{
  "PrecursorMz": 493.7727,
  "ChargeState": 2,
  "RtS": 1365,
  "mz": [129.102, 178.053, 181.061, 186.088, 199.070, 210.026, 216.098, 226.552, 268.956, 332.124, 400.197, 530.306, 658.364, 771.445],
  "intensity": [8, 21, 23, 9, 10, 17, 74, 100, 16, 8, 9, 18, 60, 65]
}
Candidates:
1) SQLGAIQNR [probable]
Precursor mass error: +0.4 ppm | Intensity explained: 54% | Cleavages seen: 3 of 8 | Neutral mass: 985.531 Da | Order taken from the database: S1-Q2, G4-A5, I6-R9
Peak assignments:
199.070 → b2-NH3
216.098 → b2
400.197 → y3-NH3
530.306 → y4
658.364 → y6
771.445 → y7

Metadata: Sample details: organism: Fervidobacterium sp; strain: DSM 21710; genome: CP126500. The proteins underwent trypsin digestion. Instrument of acquisition: Orbitrap Exploris 480.